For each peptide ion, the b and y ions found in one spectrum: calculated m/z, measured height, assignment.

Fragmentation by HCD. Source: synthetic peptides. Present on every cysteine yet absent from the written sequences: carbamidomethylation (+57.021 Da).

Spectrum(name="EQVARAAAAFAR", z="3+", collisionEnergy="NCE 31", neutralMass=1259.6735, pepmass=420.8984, mz_array=np.array([175.119, 246.156, 258.108, 393.224, 417.241, 434.735, 452.759, 464.262, 502.293, 535.299, 566.323, 584.315, 606.336, 655.352, 677.373]), intensity_array=np.array([28.7, 10.4, 2.2, 26.8, 14.0, 1.6, 72.7, 29.7, 100.0, 28.1, 21.1, 1.4, 9.6, 4.6, 13.8]), label=["y1", "y2", "b2", "y3", "y8++", "b9++", "y9++", "y4", "y10++", "y5", "y11++", "b5", "y6", "b6", "y7"])

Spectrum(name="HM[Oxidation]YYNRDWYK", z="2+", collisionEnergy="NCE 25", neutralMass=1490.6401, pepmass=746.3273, mz_array=np.array([147.113, 285.102, 310.176, 448.165, 496.255, 591.743, 673.275, 677.798, 996.399, 1044.490, 1207.553, 1345.542, 1354.589]), intensity_array=np.array([24.2, 48.5, 21.4, 14.4, 31.9, 22.1, 93.2, 100.0, 41.1, 25.5, 94.3, 13.7, 18.6]), label=["y1", "b2", "y2", "b3", "y3", "b8++", "b9++", "y9++", "b7", "y7", "y8", "b9", "y9"])

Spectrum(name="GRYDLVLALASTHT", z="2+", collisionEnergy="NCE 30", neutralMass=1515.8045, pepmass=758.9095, mz_array=np.array([120.066, 214.130, 257.124, 358.172, 377.193, 409.232, 444.751, 445.204, 492.220, 501.293, 516.241, 536.811, 580.327, 605.304, 629.325, 699.380, 700.362, 704.373, 813.446, 817.457, 888.494, 912.515, 1001.578, 1025.599, 1072.615, 1140.626, 1159.647, 1260.695, 1303.689]), intensity_array=np.array([1.5, 7.9, 100.0, 25.1, 2.0, 5.2, 28.5, 23.0, 32.0, 25.6, 24.8, 14.5, 2.4, 8.4, 16.5, 34.1, 16.2, 19.6, 11.9, 22.2, 42.2, 4.8, 27.6, 6.6, 29.7, 1.6, 24.0, 59.1, 2.8]), label=["y1", "b2", "y2", "y3", "b3", "b7++", "b8++", "y4", "b4", "b9++", "y5", "b10++", "b11++", "b5", "y6", "b13++", "y7", "b6", "y8", "b7", "b8", "y9", "b9", "y10", "b10", "y11", "b11", "b12", "y12"])

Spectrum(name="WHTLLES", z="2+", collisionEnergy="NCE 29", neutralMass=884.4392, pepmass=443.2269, mz_array=np.array([106.050, 235.092, 324.146, 425.193, 538.277, 651.361, 780.404]), intensity_array=np.array([100.0, 5.6, 59.3, 34.8, 39.5, 46.0, 19.6]), label=["y1", "y2", "b2", "b3", "b4", "b5", "b6"])

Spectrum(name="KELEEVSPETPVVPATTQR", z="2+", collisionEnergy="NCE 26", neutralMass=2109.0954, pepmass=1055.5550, mz_array=np.array([175.119, 371.229, 500.271, 629.314, 673.363, 728.383, 772.431, 815.415, 968.552, 991.507, 1041.510, 1069.600, 1142.558, 1295.695, 1382.727, 1437.747, 1481.796]), intensity_array=np.array([4.4, 3.9, 14.5, 12.4, 100.0, 61.3, 6.9, 71.0, 51.9, 5.2, 19.0, 7.6, 25.8, 87.7, 55.3, 33.4, 7.6]), label=["y1", "b3", "b4", "b5", "y6", "b6", "y7", "b7", "y9", "y18++", "b9", "y10", "b10", "y12", "y13", "b13", "y14"])

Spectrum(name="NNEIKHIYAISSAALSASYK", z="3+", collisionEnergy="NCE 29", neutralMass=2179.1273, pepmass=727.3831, mz_array=np.array([147.113, 199.108, 229.093, 310.176, 358.136, 397.208, 425.233, 468.245, 471.220, 506.764, 542.283, 555.277, 584.814, 598.825, 599.315, 642.341, 666.346, 668.361, 721.375, 736.374, 739.398, 756.894, 791.417, 810.436, 849.458, 855.465, 897.468, 984.500, 1083.558, 1097.584, 1168.621]), intensity_array=np.array([37.8, 4.2, 24.2, 6.4, 18.9, 11.5, 16.9, 14.4, 7.0, 22.6, 67.0, 26.8, 21.1, 29.7, 17.4, 10.6, 6.4, 32.3, 32.9, 10.7, 45.0, 9.6, 5.8, 34.8, 18.0, 9.5, 55.0, 100.0, 23.3, 22.8, 21.5]), label=["y1", "y3++", "b2", "y2", "b3", "y3", "b7++", "y4", "b4", "b8++", "b9++", "y5", "y12++", "b10++", "b5", "b11++", "y13++", "y6", "b13++", "b6", "y7", "b14++", "y15++", "y8", "b7", "y16++", "y9", "y10", "b9", "y11", "y12"])

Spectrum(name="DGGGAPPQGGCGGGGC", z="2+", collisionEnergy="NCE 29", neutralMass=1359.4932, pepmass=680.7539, mz_array=np.array([173.056, 179.048, 230.077, 236.070, 287.099, 293.091, 350.113, 358.136, 407.134, 455.188, 552.241, 567.165, 624.186, 680.300, 681.208, 737.321, 794.343, 809.266, 906.319, 954.373, 1003.372, 1011.395, 1068.416, 1074.409, 1125.438, 1182.459]), intensity_array=np.array([1.8, 20.8, 3.8, 11.8, 25.3, 5.3, 4.0, 27.2, 7.4, 4.5, 1.7, 4.3, 4.4, 10.6, 12.1, 2.3, 1.5, 2.3, 13.8, 1.7, 100.0, 1.1, 1.4, 1.7, 1.6, 2.1]), label=["b2", "y1", "b3", "y2", "b4", "y3", "y4", "b5", "y5", "b6", "b7", "y6", "y7", "b8", "y8", "b9", "b10", "y9", "y10", "b11", "y11", "b12", "b13", "y12", "b14", "b15"])

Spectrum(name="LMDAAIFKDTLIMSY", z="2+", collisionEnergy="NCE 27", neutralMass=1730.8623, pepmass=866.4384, mz_array=np.array([182.081, 245.132, 269.113, 360.159, 400.154, 431.196, 502.233, 513.238, 553.781, 610.323, 615.317, 626.322, 666.865, 732.385, 744.376, 762.385, 775.901, 890.480, 970.491, 1005.507, 1106.555, 1117.560, 1219.639, 1230.644, 1301.681, 1332.723, 1372.718, 1463.764, 1487.745]), intensity_array=np.array([27.1, 15.6, 100.0, 16.9, 52.1, 9.8, 28.0, 5.9, 9.0, 24.3, 23.9, 1.5, 15.2, 3.8, 1.2, 13.2, 8.4, 3.5, 8.1, 4.3, 17.5, 23.4, 57.3, 11.3, 7.7, 48.3, 3.1, 15.6, 7.2]), label=["y1", "b2", "y2", "b3", "y3", "b4", "b5", "y4", "b10++", "b11++", "b6", "y5", "b12++", "b13++", "y13++", "b7", "b14++", "b8", "y8", "b9", "b10", "y9", "b11", "y10", "y11", "b12", "y12", "b13", "y13"])

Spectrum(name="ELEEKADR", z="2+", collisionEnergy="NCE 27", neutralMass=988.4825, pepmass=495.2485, mz_array=np.array([175.119, 309.664, 374.185, 430.727, 489.278, 618.321, 747.363]), intensity_array=np.array([100.0, 36.9, 46.9, 53.7, 39.5, 45.4, 82.4]), label=["y1", "y5++", "y6++", "y7++", "y4", "y5", "y6"])

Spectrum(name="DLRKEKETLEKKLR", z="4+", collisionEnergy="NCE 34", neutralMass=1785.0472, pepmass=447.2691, mz_array=np.array([175.119, 208.653, 229.118, 257.161, 272.700, 288.203, 321.682, 334.186, 337.221, 371.880, 382.240, 385.219, 385.730, 393.763, 414.894, 416.298, 425.254, 444.287, 450.251, 457.593, 467.952, 500.775, 508.809, 513.314, 519.986, 537.986, 544.393, 557.317, 557.681, 572.856, 621.838, 637.377, 642.357, 673.436, 685.886, 770.452, 786.520, 887.567, 899.495, 1016.610]), intensity_array=np.array([43.8, 16.9, 3.7, 1.3, 76.0, 71.9, 10.7, 0.7, 4.4, 2.2, 6.5, 7.0, 22.0, 7.7, 1.2, 100.0, 3.0, 23.8, 11.0, 3.0, 2.2, 13.4, 19.6, 8.4, 11.7, 2.8, 20.5, 19.6, 2.1, 10.1, 29.6, 1.6, 6.8, 9.1, 3.9, 2.2, 1.7, 1.7, 1.8, 1.1]), label=["y1", "y3++", "b2", "b4++", "y4++", "y2", "b5++", "b8+++", "y5++", "b9+++", "y9+++", "b3", "b6++", "y6++", "b10+++", "y3", "y10+++", "y7++", "b7++", "b11+++", "y11+++", "b8++", "y8++", "b4", "y12+++", "b13+++", "y4", "b9++", "y13+++", "y9++", "b10++", "y10++", "b5", "y5", "b11++", "b6", "y6", "y7", "b7", "y8"])

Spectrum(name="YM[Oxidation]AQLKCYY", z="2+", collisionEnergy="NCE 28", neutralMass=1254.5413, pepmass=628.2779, mz_array=np.array([182.081, 311.106, 345.145, 376.194, 382.143, 437.710, 456.209, 473.229, 505.175, 510.202, 537.741, 546.746, 623.286, 633.270, 746.354, 751.381, 874.413, 911.411, 945.450, 1074.475, 1092.485]), intensity_array=np.array([40.4, 73.5, 35.4, 0.9, 22.9, 0.6, 20.0, 0.8, 19.0, 20.9, 11.0, 7.2, 21.0, 42.8, 35.3, 8.1, 14.9, 38.6, 100.0, 17.4, 13.6]), label=["y1", "b2", "y2", "b6++", "b3", "y6++", "b7++", "y7++", "y3", "b4", "b8++", "y8++", "b5", "y4", "y5", "b6", "y6", "b7", "y7", "b8", "y8"])

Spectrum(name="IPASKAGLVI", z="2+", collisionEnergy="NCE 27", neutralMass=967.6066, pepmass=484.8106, mz_array=np.array([132.102, 211.144, 231.170, 282.181, 313.187, 369.729, 419.263, 428.269, 472.313, 497.308, 600.408, 625.367, 687.440, 738.451, 758.477, 837.519, 855.530]), intensity_array=np.array([6.7, 5.2, 3.6, 1.1, 0.9, 1.1, 6.5, 100.0, 0.4, 0.3, 1.0, 5.4, 7.2, 4.0, 16.0, 4.7, 16.0]), label=["y1", "b2", "y2", "b3", "b7++", "b8++", "b9++", "y9++", "y5", "b5", "y6", "b7", "y7", "b8", "y8", "b9", "y9"])

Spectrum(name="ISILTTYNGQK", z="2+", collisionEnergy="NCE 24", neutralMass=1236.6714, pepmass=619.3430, mz_array=np.array([147.113, 201.123, 275.171, 314.207, 332.193, 406.201, 427.292, 446.236, 462.743, 519.285, 528.339, 562.801, 609.299, 629.387, 710.347, 792.450, 811.394, 924.479, 963.515, 1037.563, 1091.573, 1124.595]), intensity_array=np.array([4.1, 25.5, 0.8, 32.0, 4.0, 0.8, 13.0, 5.5, 2.8, 11.2, 3.2, 2.3, 15.3, 0.8, 32.0, 0.4, 100.0, 63.7, 0.2, 24.4, 0.7, 19.1]), label=["y1", "b2", "y2", "b3", "y3", "y7++", "b4", "y4", "y8++", "y9++", "b5", "y10++", "y5", "b6", "y6", "b7", "y7", "y8", "b9", "y9", "b10", "y10"])

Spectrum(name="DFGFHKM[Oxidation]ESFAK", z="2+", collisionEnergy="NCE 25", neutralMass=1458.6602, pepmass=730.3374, mz_array=np.array([147.113, 218.150, 263.103, 320.124, 365.218, 440.195, 452.250, 467.193, 497.245, 548.232, 570.779, 581.293, 599.290, 604.251, 621.766, 657.285, 672.824, 728.328, 732.346, 856.423, 879.382, 993.482, 1008.424, 1095.456, 1140.551, 1197.572, 1242.525, 1313.562]), intensity_array=np.array([18.1, 18.7, 9.2, 16.2, 6.9, 1.7, 14.6, 4.1, 17.0, 1.9, 9.5, 5.2, 38.8, 15.4, 4.4, 16.4, 100.0, 12.1, 10.6, 15.4, 2.8, 14.1, 7.5, 2.2, 1.8, 3.9, 7.9, 8.8]), label=["y1", "y2", "b2", "b3", "y3", "b7++", "y4", "b4", "y8++", "b9++", "y9++", "y5", "y10++", "b5", "b10++", "b11++", "y11++", "y6", "b6", "y7", "b7", "y8", "b8", "b9", "y9", "y10", "b10", "b11"])